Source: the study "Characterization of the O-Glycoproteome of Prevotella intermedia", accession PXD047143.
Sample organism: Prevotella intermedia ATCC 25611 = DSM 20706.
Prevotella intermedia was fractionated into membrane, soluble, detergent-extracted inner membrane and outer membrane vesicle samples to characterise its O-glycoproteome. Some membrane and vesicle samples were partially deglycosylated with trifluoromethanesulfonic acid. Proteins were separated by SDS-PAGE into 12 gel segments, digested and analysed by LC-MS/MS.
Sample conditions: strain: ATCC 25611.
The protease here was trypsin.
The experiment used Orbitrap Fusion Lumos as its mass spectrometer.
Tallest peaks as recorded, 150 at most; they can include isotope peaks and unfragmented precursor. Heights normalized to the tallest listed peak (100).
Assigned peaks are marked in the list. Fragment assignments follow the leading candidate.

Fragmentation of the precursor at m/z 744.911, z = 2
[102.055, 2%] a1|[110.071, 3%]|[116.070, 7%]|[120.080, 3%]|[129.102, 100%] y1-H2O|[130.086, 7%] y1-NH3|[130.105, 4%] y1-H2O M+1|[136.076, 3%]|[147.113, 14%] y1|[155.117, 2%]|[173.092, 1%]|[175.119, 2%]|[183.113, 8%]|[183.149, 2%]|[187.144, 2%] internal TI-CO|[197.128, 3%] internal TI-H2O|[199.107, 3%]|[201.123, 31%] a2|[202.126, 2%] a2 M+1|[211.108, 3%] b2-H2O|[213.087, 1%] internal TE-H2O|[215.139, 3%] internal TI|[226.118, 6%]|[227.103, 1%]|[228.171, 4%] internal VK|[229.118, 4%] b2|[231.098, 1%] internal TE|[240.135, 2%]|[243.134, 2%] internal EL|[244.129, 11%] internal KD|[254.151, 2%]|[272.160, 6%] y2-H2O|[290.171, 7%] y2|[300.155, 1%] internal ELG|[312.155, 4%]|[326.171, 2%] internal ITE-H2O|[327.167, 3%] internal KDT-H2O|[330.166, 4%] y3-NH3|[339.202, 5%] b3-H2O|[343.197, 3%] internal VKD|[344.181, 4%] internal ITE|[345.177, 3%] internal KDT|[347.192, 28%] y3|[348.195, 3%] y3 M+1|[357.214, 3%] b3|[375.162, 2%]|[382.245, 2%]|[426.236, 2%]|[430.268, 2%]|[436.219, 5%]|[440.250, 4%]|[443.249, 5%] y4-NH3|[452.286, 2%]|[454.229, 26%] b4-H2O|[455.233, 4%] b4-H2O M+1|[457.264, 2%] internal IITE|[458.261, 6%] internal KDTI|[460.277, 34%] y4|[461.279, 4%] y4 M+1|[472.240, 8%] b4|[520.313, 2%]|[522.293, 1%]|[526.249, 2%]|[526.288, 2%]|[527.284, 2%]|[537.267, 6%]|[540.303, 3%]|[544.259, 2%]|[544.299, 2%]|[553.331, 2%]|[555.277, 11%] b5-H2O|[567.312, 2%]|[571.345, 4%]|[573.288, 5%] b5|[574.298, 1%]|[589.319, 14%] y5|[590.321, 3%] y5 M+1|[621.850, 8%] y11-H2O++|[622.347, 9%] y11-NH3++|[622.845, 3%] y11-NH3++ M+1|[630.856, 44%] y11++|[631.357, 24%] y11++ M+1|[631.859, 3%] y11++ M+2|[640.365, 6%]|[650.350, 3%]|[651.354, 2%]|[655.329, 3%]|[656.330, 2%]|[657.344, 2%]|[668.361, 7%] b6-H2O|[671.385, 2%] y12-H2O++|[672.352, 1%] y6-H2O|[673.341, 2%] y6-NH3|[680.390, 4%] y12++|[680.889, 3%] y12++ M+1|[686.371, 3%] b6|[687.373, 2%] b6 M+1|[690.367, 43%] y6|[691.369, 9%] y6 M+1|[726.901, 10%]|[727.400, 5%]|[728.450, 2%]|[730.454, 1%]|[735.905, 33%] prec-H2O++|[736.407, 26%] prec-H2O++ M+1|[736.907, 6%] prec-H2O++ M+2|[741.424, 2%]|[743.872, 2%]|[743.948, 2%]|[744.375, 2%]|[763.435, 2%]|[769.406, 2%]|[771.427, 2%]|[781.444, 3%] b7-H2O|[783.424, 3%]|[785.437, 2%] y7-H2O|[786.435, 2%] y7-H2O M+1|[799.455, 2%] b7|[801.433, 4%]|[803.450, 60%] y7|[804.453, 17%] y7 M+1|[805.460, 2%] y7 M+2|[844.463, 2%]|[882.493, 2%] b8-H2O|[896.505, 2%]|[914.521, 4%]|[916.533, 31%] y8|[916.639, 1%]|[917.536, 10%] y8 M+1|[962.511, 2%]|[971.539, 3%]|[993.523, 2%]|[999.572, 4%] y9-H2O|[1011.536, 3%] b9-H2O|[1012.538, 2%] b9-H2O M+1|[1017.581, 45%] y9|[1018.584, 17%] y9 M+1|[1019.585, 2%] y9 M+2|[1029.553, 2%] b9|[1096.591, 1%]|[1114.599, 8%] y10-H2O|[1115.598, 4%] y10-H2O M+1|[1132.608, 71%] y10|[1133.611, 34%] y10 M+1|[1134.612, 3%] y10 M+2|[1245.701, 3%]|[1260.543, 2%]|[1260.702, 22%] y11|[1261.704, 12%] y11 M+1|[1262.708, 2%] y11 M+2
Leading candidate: EVKDTIITELGE(me)K
How sure: highly likely
Modified residues: methylation on E12; Molecular formula: C65H113N15O24; Monoisotopic mass: 1487.8083 Da; Intensity explained: 85%; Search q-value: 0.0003; Residues whose order the peaks leave open: none